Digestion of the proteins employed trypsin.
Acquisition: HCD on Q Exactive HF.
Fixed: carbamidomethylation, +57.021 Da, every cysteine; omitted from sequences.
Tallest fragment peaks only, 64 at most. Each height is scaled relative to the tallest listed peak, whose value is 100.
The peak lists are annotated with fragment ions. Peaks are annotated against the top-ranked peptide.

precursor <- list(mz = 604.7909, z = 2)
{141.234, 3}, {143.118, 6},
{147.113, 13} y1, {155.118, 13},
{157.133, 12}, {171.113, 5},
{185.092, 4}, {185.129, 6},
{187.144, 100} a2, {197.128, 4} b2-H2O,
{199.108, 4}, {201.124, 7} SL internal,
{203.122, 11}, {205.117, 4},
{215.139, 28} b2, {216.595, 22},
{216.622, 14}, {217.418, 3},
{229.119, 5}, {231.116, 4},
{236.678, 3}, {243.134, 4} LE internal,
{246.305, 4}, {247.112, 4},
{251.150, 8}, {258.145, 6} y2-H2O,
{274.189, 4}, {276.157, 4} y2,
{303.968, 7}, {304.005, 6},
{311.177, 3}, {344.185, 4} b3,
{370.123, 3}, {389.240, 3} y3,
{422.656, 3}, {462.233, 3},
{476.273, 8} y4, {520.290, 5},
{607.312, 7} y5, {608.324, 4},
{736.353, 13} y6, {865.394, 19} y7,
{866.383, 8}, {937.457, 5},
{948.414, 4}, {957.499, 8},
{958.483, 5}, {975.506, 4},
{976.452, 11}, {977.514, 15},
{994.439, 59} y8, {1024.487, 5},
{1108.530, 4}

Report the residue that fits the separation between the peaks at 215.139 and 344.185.
The interval measures 129.046 and matches glutamate (E), residue mass 129.043.

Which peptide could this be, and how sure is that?
TLEEEMSLEK, near certain

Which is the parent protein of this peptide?
Synaptojanin-1 (SYNJ1, O18964), residues 976 to 985.